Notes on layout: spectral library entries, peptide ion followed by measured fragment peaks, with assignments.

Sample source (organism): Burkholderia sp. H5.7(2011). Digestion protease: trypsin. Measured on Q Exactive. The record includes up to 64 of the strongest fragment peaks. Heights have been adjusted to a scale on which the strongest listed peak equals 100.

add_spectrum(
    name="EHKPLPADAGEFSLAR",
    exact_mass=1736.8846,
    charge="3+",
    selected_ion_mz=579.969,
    data=[(120.0808,30,"imm(F)"),(129.1021,11),(141.1021,14,"internal PA-CO"),(159.0763,11,"internal AD-CO"),(169.0969,12,"internal PA"),(173.1290,4),(175.1186,21,"y1"),(183.1491,16,"internal PL-CO"),(187.0707,16,"internal AD"),(208.4445,6),(211.1440,5,"internal PL"),(221.1038,13),(229.1291,5,"y2-NH3"),(246.1563,12,"y2"),(249.0980,31,"b2-H2O"),(250.0817,5),(266.1606,4,"internal HK"),(267.1082,29,"b2"),(280.1721,6),(284.1238,35,"internal PAD"),(328.6975,8),(339.2388,9,"internal KPL"),(355.1626,8,"internal PADA"),(359.2402,16,"y3"),(364.2149,8),(373.2211,6),(377.1920,9,"b3-H2O"),(387.2180,7,"b7++"),(395.2022,8,"b3"),(421.7288,9),(435.7262,16,"b8-H2O++"),(444.7340,7,"b8++"),(446.2716,60,"y4"),(457.2462,4),(466.2487,5),(471.2466,5,"b9-H2O++"),(472.2654,5),(474.2437,6,"b4-H2O"),(480.2529,4,"b9++"),(494.2618,5,"internal PLPAD"),(508.7608,6,"b10++"),(545.2843,6),(567.2814,10,"y11++"),(587.3311,21,"b5-H2O"),(593.3397,94,"y5"),(605.3425,13,"b5"),(613.3467,5),(622.3483,6),(660.3172,6),(700.3978,5),(722.3824,26,"y6"),(736.4070,9),(736.8981,4),(755.4164,5,"b7-H2O"),(761.3936,8,"y7-H2O"),(773.4137,5),(779.4033,100,"y7"),(850.4411,39,"y8"),(870.4464,6,"b8-H2O"),(888.4544,5,"b8"),(965.4684,47,"y9"),(998.4981,5,"b10-H2O"),(1036.5040,17,"y10"),(1133.5631,12,"y11")]
)
Certainty: almost certain

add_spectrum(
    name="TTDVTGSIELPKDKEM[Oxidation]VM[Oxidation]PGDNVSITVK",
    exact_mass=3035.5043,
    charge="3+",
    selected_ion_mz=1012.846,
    data=[(226.1550,6,"internal PK"),(246.1817,10,"y2"),(300.1194,34,"b3-H2O"),(316.1515,11,"internal TDV"),(318.1299,86,"b3"),(347.2298,24,"y3"),(389.2036,26,"a4"),(399.1861,10,"b4-H2O"),(417.1989,26,"b4"),(460.3126,7,"y4"),(482.2235,6),(483.2129,6),(500.2345,14,"b5-H2O"),(515.2846,6,"y10++"),(518.2473,15,"b5"),(547.3481,12,"y5"),(557.2548,7,"b6-H2O"),(575.2673,6,"b6"),(626.2745,10),(644.2910,13,"b7-H2O"),(662.3026,9,"b7"),(739.3648,9),(757.3745,11,"b8-H2O"),(760.4588,22,"y7"),(793.9307,6),(840.4290,10,"y15++"),(844.4247,8),(874.1191,8),(886.4193,11,"b9-H2O"),(904.4265,11,"b9"),(927.4661,13),(932.5107,7,"y9"),(945.4802,7,"y26+++"),(946.4930,8),(970.5110,7),(978.5114,32,"y18-CH4SO++"),(991.4980,31),(991.8448,32),(999.4984,7,"b10-H2O"),(1004.4985,7,"b18++"),(1006.8361,9,"precursor-H2O+++"),(1010.5105,49,"y18++"),(1017.5192,8,"b10"),(1029.5605,100,"y10"),(1035.0571,11,"y19-CH4SO++"),(1067.0557,17,"y19++"),(1099.5764,14,"y20-CH4SO++"),(1112.5923,11,"y11-CH4SO"),(1122.5811,7,"y20-H2O++"),(1131.5836,22,"y20++"),(1156.1208,12,"y21-CH4SO++"),(1176.5908,18,"y11"),(1188.1276,13,"y21++"),(1189.1042,8),(1199.6378,9,"y22-CH4SO++"),(1228.1499,25,"y23-CH4SO++"),(1231.6392,11,"y22++"),(1233.6042,7),(1246.6519,11),(1247.1742,7),(1260.1444,29,"y23++"),(1275.6599,7,"y12"),(1278.6741,29,"y24-CH4SO++"),(1310.6670,31,"y24++")]
)
Certainty: almost certain

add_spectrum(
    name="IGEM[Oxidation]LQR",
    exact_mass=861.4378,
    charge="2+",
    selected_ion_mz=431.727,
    data=[(60.0450,2),(69.0704,2),(70.0657,15),(72.0812,9),(84.0813,12),(86.0968,100,"imm(L/I)"),(102.0551,3,"imm(E)"),(110.0717,2),(129.1022,24),(130.0861,3),(136.0757,2),(143.1177,2,"a2"),(147.1127,6),(157.0597,1),(159.0762,2),(171.0763,9),(171.1129,7,"b2"),(175.1185,18,"y1"),(202.0816,3),(209.0691,7),(251.1024,15),(279.0967,8),(303.1768,3,"y2"),(303.6740,2),(343.2100,18),(374.2265,2),(378.7194,2),(416.2613,6,"y3"),(419.2697,2),(423.2381,2),(471.3050,9),(499.2968,5,"y4-CH4SO"),(504.8299,2),(563.2919,6,"y4"),(584.3865,10),(628.3345,8),(647.3428,2),(685.3637,31,"y6-CH4SO"),(692.3368,5,"y5"),(749.3603,30,"y6")]
)
Certainty: almost certain

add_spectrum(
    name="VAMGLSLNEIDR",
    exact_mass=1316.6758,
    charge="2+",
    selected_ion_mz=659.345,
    data=[(92.0166,5),(104.0460,3),(104.0527,27,"imm(M)"),(120.0806,12),(127.0867,4),(129.1020,7),(136.0761,4),(143.1173,35,"a2"),(147.1119,4),(171.1116,40,"b2"),(175.1182,43,"y1"),(176.0192,5),(185.1643,52),(189.0686,7,"internal MG"),(194.0299,4),(197.1280,4),(210.0243,42),(213.1582,23),(217.0806,4),(257.1318,5),(260.1055,6,"internal AMG"),(302.1512,9,"b3"),(303.6765,17),(328.1823,5),(341.2211,5),(342.1854,4),(345.1937,4),(359.1741,5,"b4"),(371.2028,17),(373.1898,4,"internal AMGL"),(403.2301,4,"y3"),(429.2335,5),(444.2654,5),(500.2418,6),(601.3705,17),(613.3275,4),(646.3134,32,"y5"),(650.3551,38),(704.4046,7),(759.3938,35,"y6"),(789.4523,22),(846.4283,100,"y7"),(857.4382,5),(888.5186,7),(946.5305,16),(959.5104,18,"y8"),(1016.5341,75,"y9"),(1061.5535,4),(1104.6035,21),(1106.5247,5),(1147.5723,38,"y10"),(1218.6028,6,"y11")]
)
Certainty: almost certain

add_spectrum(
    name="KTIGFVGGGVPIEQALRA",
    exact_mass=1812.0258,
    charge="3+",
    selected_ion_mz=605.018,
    data=[(129.1025,22),(130.0862,3),(136.0758,12),(143.1182,4),(147.1130,6),(157.1341,6),(175.1190,8),(183.1496,72,"internal PI-CO"),(187.1437,3,"internal TI-CO"),(211.1444,28,"internal PI"),(214.1195,4,"internal VGG"),(215.1386,3,"internal TI"),(237.1226,9),(240.0975,4),(243.1431,4),(246.1567,9,"y2"),(271.1403,5,"internal VGGG"),(303.6754,5),(311.1340,5),(313.1883,3,"internal QAL"),(340.1870,10,"internal PIE"),(342.2136,4,"y3-NH3"),(359.2411,10,"y3"),(404.7381,4),(412.1832,4),(419.2326,4,"internal TIGF"),(430.2777,18,"y4"),(440.2566,4,"y8-H2O++"),(449.2620,46,"y8++"),(449.7632,56,"b10-H2O++"),(468.2444,5,"internal PIEQ"),(500.2831,4),(516.2959,9),(541.3133,4,"y5-NH3"),(547.3251,10,"b5"),(558.3373,33,"y5"),(598.3281,4),(636.3662,4),(646.3977,9,"b6"),(647.3912,5),(669.3657,8,"y6-H2O"),(671.3621,5),(679.3592,6),(685.3873,4),(687.3795,96,"y6"),(703.4073,4),(704.3819,4),(718.3856,4),(758.9202,4),(789.4462,5),(799.4517,9,"b9-H2O"),(800.4623,37,"y7"),(803.4403,4),(807.4131,6),(817.4599,44,"b9"),(826.4730,6),(880.4944,5,"y8-NH3"),(888.5312,10,"a10"),(889.5378,12),(897.5172,99,"y8"),(898.5197,100,"b10-H2O"),(900.5112,6),(916.5272,31,"b10"),(917.5307,38)]
)
Certainty: almost certain